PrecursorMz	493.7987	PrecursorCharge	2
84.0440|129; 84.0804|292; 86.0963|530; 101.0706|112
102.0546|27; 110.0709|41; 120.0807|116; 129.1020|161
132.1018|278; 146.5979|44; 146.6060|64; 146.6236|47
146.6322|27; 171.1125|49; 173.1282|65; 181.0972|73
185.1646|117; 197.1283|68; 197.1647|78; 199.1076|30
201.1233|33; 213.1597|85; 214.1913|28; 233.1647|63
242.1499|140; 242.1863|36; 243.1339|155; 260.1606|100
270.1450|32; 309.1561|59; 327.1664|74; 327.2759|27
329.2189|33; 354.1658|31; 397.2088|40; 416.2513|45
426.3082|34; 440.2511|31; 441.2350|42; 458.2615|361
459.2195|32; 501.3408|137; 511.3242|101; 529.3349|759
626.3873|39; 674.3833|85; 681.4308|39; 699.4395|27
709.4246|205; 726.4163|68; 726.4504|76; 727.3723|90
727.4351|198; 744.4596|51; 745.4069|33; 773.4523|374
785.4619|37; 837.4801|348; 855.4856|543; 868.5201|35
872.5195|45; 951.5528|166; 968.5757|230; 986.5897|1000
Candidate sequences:
- KISSLPTQL (high)
Mods: none
Theoretical neutral mass: 985.5808 Da
Intensity explained: 71%
Cleavages seen: 7 of 8
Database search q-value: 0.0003
Protein's organism: Homo sapiens
Peak identities: 132.1018 = y1, 260.1606 = y2, 458.2615 = y4, 745.4069 = y7, 242.1863 = b2, 329.2189 = b3, 416.2513 = b4, 529.3349 = b5, 626.3873 = b6, 727.4351 = b7, 855.4856 = b8, 242.1499 = y2-H2O, 243.1339 = y2-NH3, 440.2511 = y4-H2O, 441.2350 = y4-NH3, 511.3242 = b5-H2O, 709.4246 = b7-H2O, 837.4801 = b8-H2O, 214.1913 = a2, 501.3408 = a5, 699.4395 = a7, 986.5897 = parent, 171.1125 = int PT-CO, 173.1282 = int IS-CO, 181.0972 = int PT-H2O, 199.1076 = int PT, 201.1233 = int IS, 309.1561 = int PTQ-H2O, 327.1664 = int PTQ, 84.0440 = imm Q-NH3, 84.0804 = imm K-NH3, 86.0963 = imm L/I, 101.0706 = imm Q
Likely co-fragmented peptide: IVVGRITEV (2+, m/z 493.31): 213.1597 = b2, 674.3833 = y6, 773.4523 = y7, 868.5201 = b8, 872.5195 = y8

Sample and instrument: The sample derives from Homo sapiens. Sample details: run type: fraction series; strain: SK-N-MC expressing HLA-A*02:01; material: cells; health: Ewing sarcoma; treatment: untreated; extract: HLA class I peptides (bb7.2 immunoprecipitation); fraction: 10. A protease was not used on the sample before the peptides were measured. Instrument used: Orbitrap Fusion.